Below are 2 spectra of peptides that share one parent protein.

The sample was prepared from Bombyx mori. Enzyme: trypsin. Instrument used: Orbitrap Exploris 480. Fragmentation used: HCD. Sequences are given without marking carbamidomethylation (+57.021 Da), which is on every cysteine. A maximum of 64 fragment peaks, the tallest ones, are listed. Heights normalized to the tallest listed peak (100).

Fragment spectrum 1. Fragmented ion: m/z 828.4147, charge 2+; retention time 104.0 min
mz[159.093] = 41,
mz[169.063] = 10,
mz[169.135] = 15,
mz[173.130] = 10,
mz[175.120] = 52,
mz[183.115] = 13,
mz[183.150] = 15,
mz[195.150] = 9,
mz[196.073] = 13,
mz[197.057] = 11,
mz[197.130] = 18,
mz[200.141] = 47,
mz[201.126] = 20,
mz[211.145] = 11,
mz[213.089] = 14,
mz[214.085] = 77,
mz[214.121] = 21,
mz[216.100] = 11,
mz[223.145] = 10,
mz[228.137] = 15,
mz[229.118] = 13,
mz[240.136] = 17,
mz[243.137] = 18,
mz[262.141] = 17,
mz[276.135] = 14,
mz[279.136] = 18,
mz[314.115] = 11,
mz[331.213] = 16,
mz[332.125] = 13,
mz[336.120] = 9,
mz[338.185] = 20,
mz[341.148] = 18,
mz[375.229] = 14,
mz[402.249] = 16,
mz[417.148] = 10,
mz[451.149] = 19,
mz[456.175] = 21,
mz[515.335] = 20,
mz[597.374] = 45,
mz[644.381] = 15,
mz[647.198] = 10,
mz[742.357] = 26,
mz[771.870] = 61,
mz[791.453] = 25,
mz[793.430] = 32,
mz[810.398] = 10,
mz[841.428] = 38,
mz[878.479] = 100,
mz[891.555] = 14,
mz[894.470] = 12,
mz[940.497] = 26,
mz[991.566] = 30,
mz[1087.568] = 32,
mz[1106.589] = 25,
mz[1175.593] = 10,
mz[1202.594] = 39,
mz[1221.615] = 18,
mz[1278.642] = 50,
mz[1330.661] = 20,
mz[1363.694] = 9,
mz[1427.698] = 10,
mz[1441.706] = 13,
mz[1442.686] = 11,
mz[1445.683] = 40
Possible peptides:
1) IPN(+0.98)QDFVVFQEYR - 98%
Fragment assignments:
175.120,y1+ +R
338.185,y2+ +Y
742.357,y5+ +FQE
841.428,y6+ +V
940.497,y7+ +V
1087.568,y8+ +F
1202.594,y9+ +D
1330.661,y10+ +Q
1445.683,y11+ +N(+0.98)
771.870,y12++ +P
211.145,b2+ +IP
183.150,a2+
341.148,internal PN(+0.98)Q
456.175,internal PN(+0.98)QD

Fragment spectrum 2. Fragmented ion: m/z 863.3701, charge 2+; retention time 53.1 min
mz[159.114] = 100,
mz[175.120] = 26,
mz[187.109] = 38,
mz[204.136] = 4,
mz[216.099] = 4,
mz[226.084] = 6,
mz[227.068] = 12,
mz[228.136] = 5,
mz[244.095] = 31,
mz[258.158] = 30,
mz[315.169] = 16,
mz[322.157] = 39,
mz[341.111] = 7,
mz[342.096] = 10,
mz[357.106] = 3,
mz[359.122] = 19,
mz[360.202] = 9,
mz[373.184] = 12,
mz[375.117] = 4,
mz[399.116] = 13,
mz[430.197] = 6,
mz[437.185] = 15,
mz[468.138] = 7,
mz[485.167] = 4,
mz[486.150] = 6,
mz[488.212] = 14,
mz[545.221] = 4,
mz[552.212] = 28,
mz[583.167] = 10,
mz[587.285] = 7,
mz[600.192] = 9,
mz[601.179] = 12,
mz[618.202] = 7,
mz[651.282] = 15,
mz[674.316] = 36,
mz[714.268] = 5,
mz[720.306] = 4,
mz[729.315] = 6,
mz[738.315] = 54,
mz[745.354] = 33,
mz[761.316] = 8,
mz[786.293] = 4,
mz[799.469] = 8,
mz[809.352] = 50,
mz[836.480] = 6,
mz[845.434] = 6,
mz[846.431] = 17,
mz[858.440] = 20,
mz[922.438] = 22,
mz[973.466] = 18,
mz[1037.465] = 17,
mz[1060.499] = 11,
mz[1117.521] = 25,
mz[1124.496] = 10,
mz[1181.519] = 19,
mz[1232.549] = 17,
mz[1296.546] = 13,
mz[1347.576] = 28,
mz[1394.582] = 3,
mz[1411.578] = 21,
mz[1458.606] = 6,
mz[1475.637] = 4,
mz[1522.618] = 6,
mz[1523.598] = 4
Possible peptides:
1) SVQDN(+0.98)GSDLASVDDM(+15.99)R - 99%
Fragment assignments:
175.120,y1+ +R
322.157,y2+ +M(+15.99)
437.185,y3+ +D
552.212,y4+ +D
651.282,y5+ +V
738.315,y6+ +S
809.352,y7+ +A
922.438,y8+ +L
1037.465,y9+ +D
1124.496,y10+ +S
1181.519,y11+ +G
1296.546,y12+ +N(+0.98)
1411.578,y13+ +D
187.109,b2+ +SV
315.169,b3+ +Q
430.197,b4+ +D
545.221,b5+ +N(+0.98)
258.158,y2-CH4SO+
373.184,y3-CH4SO+
488.212,y4-CH4SO+
587.285,y5-CH4SO+
674.316,y6-CH4SO+
720.306,y6-H2O+
745.354,y7-CH4SO+
858.440,y8-CH4SO+
973.466,y9-CH4SO+
1060.499,y10-CH4SO+
1117.521,y11-CH4SO+
1232.549,y12-CH4SO+
1347.576,y13-CH4SO+
1475.637,y14-CH4SO+
1522.618,y14-NH3+
761.316,y14-H2O++
786.293,b8-H2O+
159.114,a2+
216.099,internal QD-CO
228.136,internal VQ
244.095,internal QD
359.122,internal QDN(+0.98)
375.117,internal DN(+0.98)GS

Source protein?
Transferrin (692564, O97158).

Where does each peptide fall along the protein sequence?
IPNQDFVVFQEYR (85-97), SVQDNGSDLASVDDMR (414-429).

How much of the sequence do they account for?
29 out of 681 residues (4%).